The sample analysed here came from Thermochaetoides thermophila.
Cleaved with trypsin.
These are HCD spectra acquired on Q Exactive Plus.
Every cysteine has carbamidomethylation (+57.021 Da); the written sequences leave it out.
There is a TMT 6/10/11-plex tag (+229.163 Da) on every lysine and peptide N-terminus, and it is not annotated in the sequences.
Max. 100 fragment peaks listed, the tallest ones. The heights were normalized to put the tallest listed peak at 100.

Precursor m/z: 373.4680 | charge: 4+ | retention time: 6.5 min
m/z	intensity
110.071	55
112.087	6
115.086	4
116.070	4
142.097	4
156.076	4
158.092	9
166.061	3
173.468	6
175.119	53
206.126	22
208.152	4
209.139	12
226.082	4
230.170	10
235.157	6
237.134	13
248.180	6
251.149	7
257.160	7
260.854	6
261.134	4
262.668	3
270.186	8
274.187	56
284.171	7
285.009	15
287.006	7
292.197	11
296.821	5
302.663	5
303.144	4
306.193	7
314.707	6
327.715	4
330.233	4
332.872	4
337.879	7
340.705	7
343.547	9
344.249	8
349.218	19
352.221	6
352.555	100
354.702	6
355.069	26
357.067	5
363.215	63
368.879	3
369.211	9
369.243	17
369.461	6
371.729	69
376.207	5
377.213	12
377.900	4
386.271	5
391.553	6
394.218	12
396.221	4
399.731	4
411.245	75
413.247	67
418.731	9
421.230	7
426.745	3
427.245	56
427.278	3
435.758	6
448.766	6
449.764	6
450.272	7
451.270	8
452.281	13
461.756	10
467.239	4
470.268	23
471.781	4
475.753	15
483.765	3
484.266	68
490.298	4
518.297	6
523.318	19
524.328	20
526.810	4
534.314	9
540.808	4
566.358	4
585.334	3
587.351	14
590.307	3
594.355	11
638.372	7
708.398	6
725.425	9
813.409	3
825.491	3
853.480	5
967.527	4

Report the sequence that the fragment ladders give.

The uncharged mass of the precursor at m/z 373.4680 (4+) is 1489.843 Da.

The y ladder begins at 19.018 (water plus a proton) and is read from the C-terminus:
y1 175.119: +156.101 = R
y2 274.187: +99.068 = V
y3 411.245: +137.058 = H
y4 524.328: +113.083 = L/I
y5 638.372: +114.044 = N
Remaining mass between the last y ion and MH+: 852.48 = a gap, left open

We read the b series from the N-terminus, starting from a proton (1.007):
b1 386.271: +385.264 = R with the terminal +229.16
b 725.425: +339.154 = a gap, left open
b 853.480: +128.055 = Q
b 967.527: +114.047 = N

What the steps support is R{339.154}QNLHVR; they leave the rest open. L stands for leucine or isoleucine, which have the same mass.

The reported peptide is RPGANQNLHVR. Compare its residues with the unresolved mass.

PGAN accounts for the 339.154 gap (calc. 339.154).
Calculated mass 1489.843 Da; observed 1489.843 Da.

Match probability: 0.99
Interpreted peaks: 110.071 = Imm-H | 112.087 = Imm-R-NH3 | 158.092 = y1-NH3 | 175.119 = y1 | 206.126 = y3 2+ | 209.139 = int. HV-CO | 230.170 = tag ion | 237.134 = int. HV | 251.149 = int. LH | 257.160 = y2-NH3 | 262.668 = y4 2+ | 274.187 = y2 | 306.193 = b4 2+ | 354.702 = b5-NH3 2+ | 363.215 = b5 2+ | 369.211 = parent-NH3 4+ | 369.461 = parent-NH3 4+ M+1 | 386.271 = b1 | 394.218 = y3-NH3 | 411.245 = y3 | 418.731 = b6-NH3 2+ | 427.245 = b6 2+ | 475.753 = b7-NH3 2+ | 484.266 = b7 2+ | 523.318 = b3-NH3 | 524.328 = y4 | 540.808 = b8 2+ | 594.355 = b4-NH3 | 638.372 = y5 | 708.398 = b5-NH3 | 725.425 = b5 | 825.491 = a6 | 853.480 = b6 | 967.527 = b7